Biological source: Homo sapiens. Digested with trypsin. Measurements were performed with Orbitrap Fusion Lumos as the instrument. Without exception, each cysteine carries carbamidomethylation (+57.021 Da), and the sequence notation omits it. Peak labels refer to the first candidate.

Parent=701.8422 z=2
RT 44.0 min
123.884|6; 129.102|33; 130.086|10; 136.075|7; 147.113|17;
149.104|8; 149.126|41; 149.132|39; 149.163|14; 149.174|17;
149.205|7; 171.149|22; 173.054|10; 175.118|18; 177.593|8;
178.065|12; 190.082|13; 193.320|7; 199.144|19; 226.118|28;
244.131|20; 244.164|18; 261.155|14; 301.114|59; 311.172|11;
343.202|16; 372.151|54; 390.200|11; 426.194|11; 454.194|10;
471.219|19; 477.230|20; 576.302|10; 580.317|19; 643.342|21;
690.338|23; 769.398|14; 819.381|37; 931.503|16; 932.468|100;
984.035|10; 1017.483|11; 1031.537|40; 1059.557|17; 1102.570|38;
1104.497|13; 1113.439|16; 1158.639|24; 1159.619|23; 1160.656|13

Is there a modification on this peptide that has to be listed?
No, there is none to report.

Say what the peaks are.
- 147.113: y1+
- 261.155: y3+
- 390.200: y4+
- 477.230: y5+
- 576.302: y6+
- 690.338: y7+
- 819.381: y8+
- 932.468: y9+
- 1031.537: y10+
- 1102.570: y11+
- 173.054: b2+
- 301.114: b3+
- 372.151: b4+
- 471.219: b5+
- 129.102: y1-H2O+
- 130.086: y1-NH3+
- 244.131: y3-NH3+
- 454.194: b5-NH3+

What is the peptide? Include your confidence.
DGQAVLENVSEGGK
Chance of being right: 99%

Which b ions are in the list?
b2, b3, b4 and b5.

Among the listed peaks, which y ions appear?
y1, y3, y4, y5, y6, y7, y8, y9, y10 and y11.

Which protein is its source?
N-acylglucosamine 2-epimerase (RENBP, P51606), residues 231 to 244.

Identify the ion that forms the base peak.
The m/z 932.468 peak is y9+, meaning the last 9 residues (LENVSEGGK), charge 1+.